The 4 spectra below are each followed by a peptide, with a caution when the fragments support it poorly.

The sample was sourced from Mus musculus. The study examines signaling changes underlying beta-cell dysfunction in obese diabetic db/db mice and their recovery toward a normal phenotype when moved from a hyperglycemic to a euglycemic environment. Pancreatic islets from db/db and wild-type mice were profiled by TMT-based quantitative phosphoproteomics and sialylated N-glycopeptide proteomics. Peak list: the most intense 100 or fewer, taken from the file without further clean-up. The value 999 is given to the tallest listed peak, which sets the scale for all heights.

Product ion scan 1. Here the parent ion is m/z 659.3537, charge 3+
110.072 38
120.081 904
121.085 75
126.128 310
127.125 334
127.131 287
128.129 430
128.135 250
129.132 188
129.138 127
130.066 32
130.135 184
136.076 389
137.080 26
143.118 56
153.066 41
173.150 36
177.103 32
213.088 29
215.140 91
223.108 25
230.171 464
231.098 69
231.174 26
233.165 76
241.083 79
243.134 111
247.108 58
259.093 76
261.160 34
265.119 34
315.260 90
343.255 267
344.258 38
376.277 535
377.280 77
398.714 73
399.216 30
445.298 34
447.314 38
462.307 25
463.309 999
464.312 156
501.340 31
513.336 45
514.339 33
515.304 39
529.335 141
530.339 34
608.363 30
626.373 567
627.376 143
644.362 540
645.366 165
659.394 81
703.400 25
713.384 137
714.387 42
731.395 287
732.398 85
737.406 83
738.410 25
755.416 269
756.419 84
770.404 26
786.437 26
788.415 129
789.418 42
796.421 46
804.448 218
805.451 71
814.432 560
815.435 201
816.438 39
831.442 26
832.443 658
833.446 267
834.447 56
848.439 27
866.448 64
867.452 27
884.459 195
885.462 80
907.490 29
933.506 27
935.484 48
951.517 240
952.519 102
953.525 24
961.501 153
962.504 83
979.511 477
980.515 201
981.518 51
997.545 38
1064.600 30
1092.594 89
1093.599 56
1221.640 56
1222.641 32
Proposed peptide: [TMT6plex]-LWN[Deamidated]STFLEEYSK[TMT6plex]
Confidence: 99%
Alternative assignments: none
Precursor mass error: +2.4 ppm; Stretches of unproven order: none
Labelled peaks: 376.28 y1 | 463.31 y2 | 626.37 y3 | 755.42 y4 | 884.46 y5 | 997.55 y6 | 343.26 b1 | 529.34 b2 | 644.36 b3 | 731.40 b4 | 832.44 b5 | 979.51 b6 | 1092.59 b7 | 1221.64 b8 | 445.30 y2-H2O | 608.36 y3-H2O | 737.41 y4-H2O | 866.45 y5-H2O | 713.38 b4-H2O | 814.43 b5-H2O | 961.50 b6-H2O | 315.26 a1 | 501.34 a2 | 703.40 a4 | 804.45 a5 | 951.52 a6 | 1064.60 a7 | 215.14 LE-CO internal | 231.10 EE-CO internal | 233.17 FL-CO internal | 241.08 EE-H2O internal | 243.13 LE internal | 259.09 EE internal | 261.16 FL internal | 120.08 F immonium | 136.08 Y immonium | 230.17 intact tag | 126.13 reporter ion | 127.13 reporter ion | 127.13 reporter ion | 128.13 reporter ion | 128.14 reporter ion | 129.13 reporter ion | 129.14 reporter ion | 130.14 reporter ion | 121.09 F immonium M+1 | 137.08 Y immonium M+1 | 231.17 intact tag M+1 | 344.26 b1 M+1 | 377.28 y1 M+1 | 464.31 y2 M+1 | 530.34 b2 M+1 | 627.38 y3 M+1 | 645.37 b3 M+1 | 714.39 b4-H2O M+1 | 732.40 b4 M+1 | 738.41 y4-H2O M+1 | 756.42 y4 M+1 | 805.45 a5 M+1 | 815.44 b5-H2O M+1 | 816.44 b5-H2O M+2 | 833.45 b5 M+1 | 834.45 b5 M+2 | 867.45 y5-H2O M+1 | 885.46 y5 M+1 | 952.52 a6 M+1 | 953.53 a6 M+2 | 962.50 b6-H2O M+1 | 980.52 b6 M+1 | 981.52 b6 M+2 | 1093.60 b7 M+1 | 1222.64 b8 M+1

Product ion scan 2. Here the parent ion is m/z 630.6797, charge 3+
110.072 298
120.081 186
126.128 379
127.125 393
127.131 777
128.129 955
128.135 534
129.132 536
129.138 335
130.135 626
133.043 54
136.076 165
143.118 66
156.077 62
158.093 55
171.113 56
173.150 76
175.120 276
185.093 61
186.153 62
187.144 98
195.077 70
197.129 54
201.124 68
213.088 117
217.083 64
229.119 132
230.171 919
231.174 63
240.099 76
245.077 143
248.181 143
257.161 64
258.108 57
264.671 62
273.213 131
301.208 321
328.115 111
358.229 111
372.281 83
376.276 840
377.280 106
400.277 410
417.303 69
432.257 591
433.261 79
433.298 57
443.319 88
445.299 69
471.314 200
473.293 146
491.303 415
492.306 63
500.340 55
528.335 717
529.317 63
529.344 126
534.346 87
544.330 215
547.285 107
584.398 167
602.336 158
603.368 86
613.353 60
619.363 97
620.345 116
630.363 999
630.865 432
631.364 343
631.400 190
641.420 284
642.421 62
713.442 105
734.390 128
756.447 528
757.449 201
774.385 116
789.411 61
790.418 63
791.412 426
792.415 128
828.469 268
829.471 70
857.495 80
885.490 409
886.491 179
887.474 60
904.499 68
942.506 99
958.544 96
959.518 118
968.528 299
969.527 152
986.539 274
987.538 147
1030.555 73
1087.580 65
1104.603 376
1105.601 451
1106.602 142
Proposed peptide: [TMT6plex]-AVQLN[Deamidated]ETLGNQ[Deamidated]DK[TMT6plex]
Confidence: 70%
Alternative assignments: [TMT6plex]-AVQLN[Deamidated]ETLGN[Deamidated]QDK[TMT6plex] 30%
The site of the modification is ambiguous.
Labelled peaks, assuming the first: 376.28 y1 | 491.30 y2 | 620.35 y3 | 734.39 y4 | 791.41 y5 | 904.50 y6 | 301.21 b1 | 400.28 b2 | 528.34 b3 | 641.42 b4 | 756.45 b5 | 885.49 b6 | 986.54 b7 | 473.29 y2-H2O | 602.34 y3-H2O | 774.39 y5-NH3 | 887.47 y6-NH3 | 968.53 b7-H2O | 273.21 a1 | 372.28 a2 | 500.34 a3 | 857.50 a6 | 958.54 a7 | 143.12 LG-CO internal | 171.11 LG internal | 201.12 LN[Deamidated]-CO internal | 217.08 N[Deamidated]E-CO internal | 229.12 LN[Deamidated] internal | 245.08 N[Deamidated]E internal | 230.17 intact tag | 126.13 reporter ion | 127.13 reporter ion | 127.13 reporter ion | 128.13 reporter ion | 128.14 reporter ion | 129.13 reporter ion | 129.14 reporter ion | 130.14 reporter ion | 231.17 intact tag M+1 | 377.28 y1 M+1 | 492.31 y2 M+1 | 529.34 b3 M+1 | 642.42 b4 M+1 | 757.45 b5 M+1 | 792.42 y5 M+1 | 886.49 b6 M+1 | 969.53 b7-H2O M+1 | 987.54 b7 M+1

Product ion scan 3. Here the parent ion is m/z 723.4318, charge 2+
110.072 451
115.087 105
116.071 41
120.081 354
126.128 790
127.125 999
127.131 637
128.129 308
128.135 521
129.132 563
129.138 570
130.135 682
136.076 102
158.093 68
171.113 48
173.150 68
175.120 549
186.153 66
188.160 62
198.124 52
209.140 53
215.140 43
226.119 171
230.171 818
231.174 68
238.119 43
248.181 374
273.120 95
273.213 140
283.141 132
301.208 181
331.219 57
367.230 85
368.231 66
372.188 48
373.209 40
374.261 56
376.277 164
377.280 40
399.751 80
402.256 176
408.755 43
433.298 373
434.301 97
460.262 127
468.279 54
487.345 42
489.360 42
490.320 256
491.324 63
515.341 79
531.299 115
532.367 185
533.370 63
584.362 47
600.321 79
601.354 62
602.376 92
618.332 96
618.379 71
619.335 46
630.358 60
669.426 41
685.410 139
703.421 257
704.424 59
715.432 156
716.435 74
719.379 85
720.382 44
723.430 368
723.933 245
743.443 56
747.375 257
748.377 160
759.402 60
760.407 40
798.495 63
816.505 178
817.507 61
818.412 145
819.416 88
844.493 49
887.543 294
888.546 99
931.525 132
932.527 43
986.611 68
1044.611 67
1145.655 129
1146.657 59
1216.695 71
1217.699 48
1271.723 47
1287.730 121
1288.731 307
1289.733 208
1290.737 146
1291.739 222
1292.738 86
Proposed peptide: [TMT6plex]-ATLSTLAVAVN[Deamidated]R
Confidence: 99%
Alternative assignments: none
Precursor mass error: +2.6 ppm; Stretches of unproven order: A9-N11
Labelled peaks: 175.12 y1 | 630.36 y6 | 743.44 y7 | 844.49 y8 | 931.53 y9 | 1044.61 y10 | 1145.66 y11 | 301.21 b1 | 402.26 b2 | 515.34 b3 | 602.38 b4 | 703.42 b5 | 816.51 b6 | 887.54 b7 | 986.61 b8 | 158.09 y1-NH3 | 273.12 y2-NH3 | 372.19 y3-NH3 | 584.36 b4-H2O | 685.41 b5-H2O | 798.50 b6-H2O | 273.21 a1 | 374.26 a2 | 487.35 a3 | 723.43 p^2 | 373.21 STLA internal | 230.17 intact tag | 126.13 reporter ion | 127.13 reporter ion | 127.13 reporter ion | 128.13 reporter ion | 128.14 reporter ion | 129.13 reporter ion | 129.14 reporter ion | 130.14 reporter ion | 231.17 intact tag M+1 | 704.42 b5 M+1 | 723.93 p^2 M+1 | 817.51 b6 M+1 | 888.55 b7 M+1 | 932.53 y9 M+1 | 1146.66 y11 M+1

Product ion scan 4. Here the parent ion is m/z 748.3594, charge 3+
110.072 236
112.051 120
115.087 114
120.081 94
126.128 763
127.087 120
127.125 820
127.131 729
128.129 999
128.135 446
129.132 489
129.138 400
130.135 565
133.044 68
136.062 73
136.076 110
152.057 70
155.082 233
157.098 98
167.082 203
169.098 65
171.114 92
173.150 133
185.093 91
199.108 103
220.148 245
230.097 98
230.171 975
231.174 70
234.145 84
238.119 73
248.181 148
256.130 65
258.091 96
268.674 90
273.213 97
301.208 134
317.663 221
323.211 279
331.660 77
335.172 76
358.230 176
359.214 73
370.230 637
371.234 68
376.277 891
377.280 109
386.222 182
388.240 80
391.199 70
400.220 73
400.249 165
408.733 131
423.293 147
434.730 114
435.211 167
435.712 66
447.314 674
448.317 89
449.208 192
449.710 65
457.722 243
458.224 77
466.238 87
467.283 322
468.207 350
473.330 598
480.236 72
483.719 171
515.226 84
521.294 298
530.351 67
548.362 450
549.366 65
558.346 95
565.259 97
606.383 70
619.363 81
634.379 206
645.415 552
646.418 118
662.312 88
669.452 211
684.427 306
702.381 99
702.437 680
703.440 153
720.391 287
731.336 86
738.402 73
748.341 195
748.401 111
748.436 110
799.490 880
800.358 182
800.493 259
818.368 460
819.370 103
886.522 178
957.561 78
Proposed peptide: [TMT6plex]-AS[Phospho]PPSS[Phospho]PC[Carbamidomethyl]LASPGPTAK[TMT6plex]
Confidence: 90%
Alternative assignments: [TMT6plex]-AS[Phospho]PPS[Phospho]SPC[Carbamidomethyl]LASPGPTAK[TMT6plex] 5%
The site of the modification is ambiguous.
Precursor mass error: +2.3 ppm; Stretches of unproven order: S5-L9
Labelled peaks, assuming the first: 376.28 y1 | 447.31 y2 | 548.36 y3 | 645.42 y4 | 323.21 y4^2 | 702.44 y5 | 799.49 y6 | 400.25 y6^2 | 886.52 y7 | 957.56 y8 | 301.21 b1 | 468.21 b2 | 565.26 b3 | 662.31 b4 | 530.35 y3-H2O | 684.43 y5-H2O | 370.23 b2-H3PO4 | 467.28 b3-H3PO4 | 731.34 b5-H2O | 818.37 b6-H3PO4 | 273.21 a1 | 127.09 PG-CO internal | 155.08 PG internal | 157.10 PS-CO internal | 167.08 PS-H2O internal | 171.11 PT-CO internal | 185.09 PS internal | 199.11 PT internal | 230.10 PC[Carbamidomethyl]-CO internal | 238.12 ASP-H2O internal | 256.13 ASP internal | 258.09 PC[Carbamidomethyl] internal | 133.04 C(cam) immonium | 230.17 intact tag | 126.13 reporter ion | 127.13 reporter ion | 127.13 reporter ion | 128.13 reporter ion | 128.14 reporter ion | 129.13 reporter ion | 129.14 reporter ion | 130.14 reporter ion | 231.17 intact tag M+1 | 371.23 b2-H3PO4 M+1 | 377.28 y1 M+1 | 448.32 y2 M+1 | 549.37 y3 M+1 | 646.42 y4 M+1 | 703.44 y5 M+1 | 800.49 y6 M+1 | 819.37 b6-H3PO4 M+1